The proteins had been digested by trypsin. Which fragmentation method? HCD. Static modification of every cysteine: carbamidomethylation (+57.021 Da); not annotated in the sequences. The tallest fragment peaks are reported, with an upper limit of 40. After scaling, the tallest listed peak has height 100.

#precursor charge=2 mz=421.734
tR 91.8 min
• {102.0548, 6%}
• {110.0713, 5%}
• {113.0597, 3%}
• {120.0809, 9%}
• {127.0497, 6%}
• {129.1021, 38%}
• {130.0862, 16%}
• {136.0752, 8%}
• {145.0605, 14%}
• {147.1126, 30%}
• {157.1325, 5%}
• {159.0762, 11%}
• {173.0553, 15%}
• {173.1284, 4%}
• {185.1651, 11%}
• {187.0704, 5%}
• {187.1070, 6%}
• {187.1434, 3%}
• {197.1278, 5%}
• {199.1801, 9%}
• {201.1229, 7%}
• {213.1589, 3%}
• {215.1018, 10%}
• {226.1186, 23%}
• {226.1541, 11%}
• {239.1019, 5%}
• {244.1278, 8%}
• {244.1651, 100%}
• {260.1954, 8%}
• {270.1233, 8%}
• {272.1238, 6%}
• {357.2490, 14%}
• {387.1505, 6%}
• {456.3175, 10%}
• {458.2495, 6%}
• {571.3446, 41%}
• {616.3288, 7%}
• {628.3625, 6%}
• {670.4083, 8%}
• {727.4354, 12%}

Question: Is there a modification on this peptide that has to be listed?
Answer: Yes, modified as follows: deamidation on N1.

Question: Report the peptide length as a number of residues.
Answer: It has 8 residues.

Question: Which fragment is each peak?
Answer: y1+ +K at 147.1126, y2+ +P at 244.1651, y3+ +L at 357.2490, y4+ +V at 456.3175, y5+ +D at 571.3446, y6+ +V at 670.4083, y7+ +G at 727.4354, b2+ +N[Deamidated]G at 173.0553, b3+ +V at 272.1238, b4+ +D at 387.1505, y1-H2O+ at 129.1021, y1-NH3+ at 130.0862, y2-H2O+ at 226.1541, a2+ at 145.0605, a3+ at 244.1278, int VL-CO at 185.1651, int VD-CO at 187.1070, int VL at 213.1589, int VD at 215.1018

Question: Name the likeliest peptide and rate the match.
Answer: N[Deamidated]GVDVLPK, very high, 99%